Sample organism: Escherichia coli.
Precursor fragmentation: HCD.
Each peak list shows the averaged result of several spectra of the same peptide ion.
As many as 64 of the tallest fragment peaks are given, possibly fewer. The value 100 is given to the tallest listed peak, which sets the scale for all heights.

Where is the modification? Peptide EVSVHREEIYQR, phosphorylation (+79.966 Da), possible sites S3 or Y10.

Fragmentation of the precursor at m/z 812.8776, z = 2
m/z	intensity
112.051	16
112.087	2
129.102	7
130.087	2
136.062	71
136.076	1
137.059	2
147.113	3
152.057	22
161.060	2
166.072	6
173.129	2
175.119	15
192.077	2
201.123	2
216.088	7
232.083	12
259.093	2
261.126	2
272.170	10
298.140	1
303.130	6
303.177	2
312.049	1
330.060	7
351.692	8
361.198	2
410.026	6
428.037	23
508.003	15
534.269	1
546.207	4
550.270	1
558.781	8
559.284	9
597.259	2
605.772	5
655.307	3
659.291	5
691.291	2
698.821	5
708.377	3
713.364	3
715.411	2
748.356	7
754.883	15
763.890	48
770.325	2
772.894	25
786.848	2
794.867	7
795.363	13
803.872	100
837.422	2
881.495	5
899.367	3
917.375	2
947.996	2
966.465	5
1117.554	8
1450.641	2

Localization to Y10 is in line with y8++ at 605.772, y4 at 659.291 and b8 at 966.465; localization to S3 is not. The residue carrying it is Y10: EVSVHREEIY[Phospho]QR.

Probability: 99%
Fragment ions: y1 (175.119), y2 (303.177), y3 (546.207), y4 (659.291), y6 (917.375), y8++ (605.772), y9++ (655.307), y10++ (698.821), y11++ (748.356), b6 (708.377), b7 (837.422), b8 (966.465), b11 (1450.641), y5-H2O (770.325), y6-H2O (899.367), y8-NH3++ (597.259), b3-H2O (298.140), b5-H2O (534.269), a2 (201.123), precursor-H3PO4++ (763.890), precursor-H2O++ (803.872), immonium R-NH3 (112.087), immonium Y (136.076)